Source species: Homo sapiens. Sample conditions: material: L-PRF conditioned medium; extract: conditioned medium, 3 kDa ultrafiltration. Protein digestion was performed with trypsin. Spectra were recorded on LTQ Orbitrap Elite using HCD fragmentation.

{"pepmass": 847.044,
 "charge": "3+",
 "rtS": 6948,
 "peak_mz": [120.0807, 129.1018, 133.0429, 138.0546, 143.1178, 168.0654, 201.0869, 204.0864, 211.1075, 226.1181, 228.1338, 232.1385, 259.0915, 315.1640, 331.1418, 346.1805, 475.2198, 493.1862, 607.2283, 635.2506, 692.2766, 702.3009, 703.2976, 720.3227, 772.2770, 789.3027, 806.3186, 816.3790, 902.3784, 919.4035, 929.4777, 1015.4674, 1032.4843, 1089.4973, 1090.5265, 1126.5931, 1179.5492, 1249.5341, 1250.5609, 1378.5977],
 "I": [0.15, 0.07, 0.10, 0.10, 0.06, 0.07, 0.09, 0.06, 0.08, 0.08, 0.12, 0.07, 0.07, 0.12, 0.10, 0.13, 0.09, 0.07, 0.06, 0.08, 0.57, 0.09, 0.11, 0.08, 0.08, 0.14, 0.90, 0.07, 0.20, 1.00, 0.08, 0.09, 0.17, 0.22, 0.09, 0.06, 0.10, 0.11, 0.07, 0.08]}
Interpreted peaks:
232.1385,y2 +GR
346.1805,y3 +N
475.2198,y4 +E
635.2506,y5 +C[+57.0215]
692.2766,y6 +G
806.3186,y7 +N
919.4035,y8 +L
1089.4973,y10 +GI
1249.5341,y11 +C[+57.0215]
1378.5977,y12 +E
228.1338,b2 +LN
315.1640,b3 +S
720.3227,b6 +FEE
1032.4843,b9 +LQA
789.3027,y7-17
902.3784,y8-17
211.1075,b2-17
702.3009,b6-18
703.2976,b6-17
816.3790,b7-17
1015.4674,b9-17
201.0869,int AE
259.0915,int EE
331.1418,int C[+57.0215]GI
493.1862,int SFEE
120.0807,immonium F
133.0429,immonium C(cam)
Proposed sequence: LNSFEELQAEEC[+57.0215]GILNGC[+57.0215]ENGR, probability 0.99
Mods: carbamidomethylation on C12 and carbamidomethylation on C18; Chemical formula: C103H163N31O40S2; Bonds covered: 14 of 21; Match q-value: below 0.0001; Protein: Latent-transforming growth factor beta-binding protein 1 (LTBP1, Q14766); Protein positions: 1614-1635; Taxon: Homo sapiens; Precursor neutral mass: 2538.110 Da; Peptide ends: one end was not made by the enzyme